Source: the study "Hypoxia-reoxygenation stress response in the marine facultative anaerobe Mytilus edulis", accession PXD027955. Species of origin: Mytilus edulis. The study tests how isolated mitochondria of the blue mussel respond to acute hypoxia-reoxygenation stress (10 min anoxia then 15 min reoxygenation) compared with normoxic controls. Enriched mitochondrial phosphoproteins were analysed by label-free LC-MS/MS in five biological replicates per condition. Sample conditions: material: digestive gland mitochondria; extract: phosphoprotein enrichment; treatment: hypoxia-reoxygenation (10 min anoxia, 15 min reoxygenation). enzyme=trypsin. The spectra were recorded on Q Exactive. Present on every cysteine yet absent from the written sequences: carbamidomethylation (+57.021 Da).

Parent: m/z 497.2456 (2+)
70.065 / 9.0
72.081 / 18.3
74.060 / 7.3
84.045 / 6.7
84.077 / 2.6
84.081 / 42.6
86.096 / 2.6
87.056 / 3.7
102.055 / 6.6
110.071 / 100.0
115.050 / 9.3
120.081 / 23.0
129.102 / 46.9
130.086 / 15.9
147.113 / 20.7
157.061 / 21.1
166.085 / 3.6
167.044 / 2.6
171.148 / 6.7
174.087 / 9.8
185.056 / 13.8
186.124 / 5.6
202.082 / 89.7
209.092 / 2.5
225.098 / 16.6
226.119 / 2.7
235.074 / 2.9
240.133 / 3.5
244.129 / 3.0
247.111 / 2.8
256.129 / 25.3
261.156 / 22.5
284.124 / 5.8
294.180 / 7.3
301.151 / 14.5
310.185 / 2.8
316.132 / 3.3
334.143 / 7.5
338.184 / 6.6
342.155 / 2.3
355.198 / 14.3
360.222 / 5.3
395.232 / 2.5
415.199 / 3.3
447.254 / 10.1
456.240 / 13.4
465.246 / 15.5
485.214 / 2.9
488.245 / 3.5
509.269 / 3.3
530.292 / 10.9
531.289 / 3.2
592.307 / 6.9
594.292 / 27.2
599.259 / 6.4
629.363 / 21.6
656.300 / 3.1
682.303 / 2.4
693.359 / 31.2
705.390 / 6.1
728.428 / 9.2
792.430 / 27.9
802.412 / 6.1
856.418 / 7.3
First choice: HSIM[Oxidation]NTFK
Confidence: 99%
Formula: C43H68N12O13S
Intensity explained: 42%
Neutral mass: 992.477 Da
Labelled peaks:
74.060 imm T
84.081 imm K-NH3
86.096 imm L/I
87.056 imm N
110.071 imm H
120.081 imm F
129.102 y1-H2O
130.086 y1-NH3
147.113 y1
225.098 b2
294.180 y2
310.185 a3
338.184 b3
395.232 y3
465.246 precursor-CH4SO^2+
485.214 b4
488.245 precursor-H2O^2+
509.269 y4
592.307 y5-CH4SO
599.259 b5
656.300 y5
682.303 b6-H2O
705.390 y6-CH4SO
856.418 y7